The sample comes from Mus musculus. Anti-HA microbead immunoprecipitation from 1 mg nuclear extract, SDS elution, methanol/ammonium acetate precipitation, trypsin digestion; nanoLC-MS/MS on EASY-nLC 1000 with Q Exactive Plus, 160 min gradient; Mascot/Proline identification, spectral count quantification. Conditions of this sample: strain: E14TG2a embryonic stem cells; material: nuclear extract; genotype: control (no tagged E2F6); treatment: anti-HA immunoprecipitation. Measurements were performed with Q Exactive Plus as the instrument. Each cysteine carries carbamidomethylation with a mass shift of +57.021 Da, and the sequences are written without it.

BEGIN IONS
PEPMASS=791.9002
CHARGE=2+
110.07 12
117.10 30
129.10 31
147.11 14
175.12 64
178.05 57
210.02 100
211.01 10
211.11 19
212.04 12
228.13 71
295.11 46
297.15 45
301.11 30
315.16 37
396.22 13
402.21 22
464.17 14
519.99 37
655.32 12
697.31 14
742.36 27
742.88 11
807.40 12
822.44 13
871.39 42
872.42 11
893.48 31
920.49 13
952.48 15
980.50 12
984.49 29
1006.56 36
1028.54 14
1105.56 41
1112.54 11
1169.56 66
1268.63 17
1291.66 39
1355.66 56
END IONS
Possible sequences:
1) VQSVGQIESYM(ox)AVR 99%
Elemental formula: C67H111N19O23S; Error: +2.4 ppm; Bonds covered: 9 of 13; Protein match: U3 small nucleolar RNA-associated protein NOL7 (Nol7, Q9D7Z3); Location: 158-171; Protein's organism: Mus musculus; Neutral mass: 1581.786 Da; Order taken from the database: V1-Q2, Y10-V13
Fragment ions: 175.12 = y1, 655.32 = y5, 742.36 = y6, 871.39 = y7, 984.49 = y8, 1112.54 = y9, 1169.56 = y10, 1268.63 = y11, 1355.66 = y12, 228.13 = b2, 315.16 = b3, 807.40 = y7-CH4SO, 920.49 = y8-CH4SO, 1105.56 = y10-CH4SO, 1291.66 = y12-CH4SO, 211.11 = b2-NH3, 297.15 = b3-H2O, 396.22 = b4-H2O